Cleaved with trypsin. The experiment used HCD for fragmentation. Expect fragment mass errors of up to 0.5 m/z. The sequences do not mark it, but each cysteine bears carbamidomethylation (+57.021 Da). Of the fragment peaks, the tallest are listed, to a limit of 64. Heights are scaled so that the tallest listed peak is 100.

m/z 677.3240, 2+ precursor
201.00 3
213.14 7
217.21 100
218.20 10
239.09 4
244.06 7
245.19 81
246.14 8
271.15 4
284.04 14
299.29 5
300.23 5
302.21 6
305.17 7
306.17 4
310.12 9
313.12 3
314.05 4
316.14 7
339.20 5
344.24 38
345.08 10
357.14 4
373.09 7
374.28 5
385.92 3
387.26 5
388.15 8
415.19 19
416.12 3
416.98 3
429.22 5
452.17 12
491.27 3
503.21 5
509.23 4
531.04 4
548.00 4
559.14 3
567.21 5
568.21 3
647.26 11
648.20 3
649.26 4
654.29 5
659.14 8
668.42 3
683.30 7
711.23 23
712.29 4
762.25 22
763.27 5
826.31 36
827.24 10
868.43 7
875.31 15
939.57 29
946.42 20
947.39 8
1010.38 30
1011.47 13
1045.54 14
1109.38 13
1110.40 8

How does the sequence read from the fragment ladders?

The 2+ precursor ion, m/z 677.3240, has neutral mass 1352.633 Da.

Beginning at water plus a proton (19.018), read the y ions from the C-terminus:
y ion 305.17: +286.15 = an unread stretch
y ion 452.17: +147.00 = tentatively F, or M(+15.99)
y ion 567.21: +115.04 = D
y ion 654.29: +87.08 = S
y ion 711.23: +56.94 = G
y ion 826.31: +115.08 = D
y ion 939.57: +113.26 = L/I
y ion 1010.38: +70.81 = A
y ion 1109.38: +99.00 = V
What remains between the final y ion and the whole peptide (MH+)? 244.26 = tentatively D + E, or F + P, or L/I + M, or M(+15.99) + P, order unknown

Starting from a proton (1.007), the b series reads from the N-terminus:
b2 245.19: +244.18 = tentatively D + E, or F + P, or L/I + M, or M(+15.99) + P, order unknown
b3 344.24: +99.05 = V
b4 415.19: +70.95 = A

Result: [244.18 Da]VALDGSD[147.00 Da][286.15 Da], incomplete where a mass is shown. Read L as L or I.

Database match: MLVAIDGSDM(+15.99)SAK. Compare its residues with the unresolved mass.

The gap of 244.18 is ML, calculated 244.125.
The gap of 147.00 is M(+15.99), calculated 147.035.
The gap of 286.15 is SAK, calculated 286.164.
Its calculated mass is 1352.632 Da, and the precursor gives 1352.633.

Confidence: confident
Explained peaks:
y2-NH3+ 201.00
a2+ 217.21
b2+ 245.19
y3+ 305.17
a3+ 316.14
b3+ 344.24
a4+ 387.26
b4+ 415.19
b4+ isotope 416.12
y4+ 452.17
y5+ 567.21
y6+ 654.29
precursor-H2O++ 668.42
y7+ 711.23
y7+ isotope 712.29
y8+ 826.31
y8+ isotope 827.24
y9+ 939.57
y10+ 1010.38
y10+ isotope 1011.47
y11+ 1109.38
y11+ isotope 1110.40